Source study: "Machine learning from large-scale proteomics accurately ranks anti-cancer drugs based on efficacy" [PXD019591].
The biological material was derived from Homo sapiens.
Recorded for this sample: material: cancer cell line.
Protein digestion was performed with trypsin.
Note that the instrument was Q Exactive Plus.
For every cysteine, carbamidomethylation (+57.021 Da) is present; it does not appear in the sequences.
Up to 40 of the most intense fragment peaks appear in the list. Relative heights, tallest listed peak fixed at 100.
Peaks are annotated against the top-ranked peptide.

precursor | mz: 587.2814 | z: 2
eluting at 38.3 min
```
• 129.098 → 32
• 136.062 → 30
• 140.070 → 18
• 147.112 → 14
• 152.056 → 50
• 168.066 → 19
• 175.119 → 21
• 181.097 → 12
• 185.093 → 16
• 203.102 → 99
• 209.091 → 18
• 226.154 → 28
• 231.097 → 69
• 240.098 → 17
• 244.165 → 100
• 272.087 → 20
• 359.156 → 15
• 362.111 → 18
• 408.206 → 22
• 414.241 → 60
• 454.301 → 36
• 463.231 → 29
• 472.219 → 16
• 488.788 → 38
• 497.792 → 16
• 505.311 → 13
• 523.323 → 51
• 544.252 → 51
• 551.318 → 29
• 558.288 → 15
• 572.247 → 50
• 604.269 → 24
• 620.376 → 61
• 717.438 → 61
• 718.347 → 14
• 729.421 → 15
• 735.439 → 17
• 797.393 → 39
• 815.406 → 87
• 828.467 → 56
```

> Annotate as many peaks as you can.
y1+ +K = 147.112 | y2+ +P = 244.165 | y4+ +PL = 454.301 | y6+ +PS(ph) = 718.347 | y7+ +P = 815.406 | y7++ = 408.206 | b2+ +TE = 231.097 | b3+ +Q = 359.156 | y2-H2O+ = 226.154 | y5-H3PO4+ = 523.323 | y5-NH3+ = 604.269 | y6-H3PO4+ = 620.376 | y7-H2O+ = 797.393 | y8-H2O++ = 463.231 | a2+ = 203.102 | internal-PPS(ph) = 362.111 | internal-PPS(ph)PL = 572.247

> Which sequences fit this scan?
TEQPPS(ph)PLPK
Reliability: 99%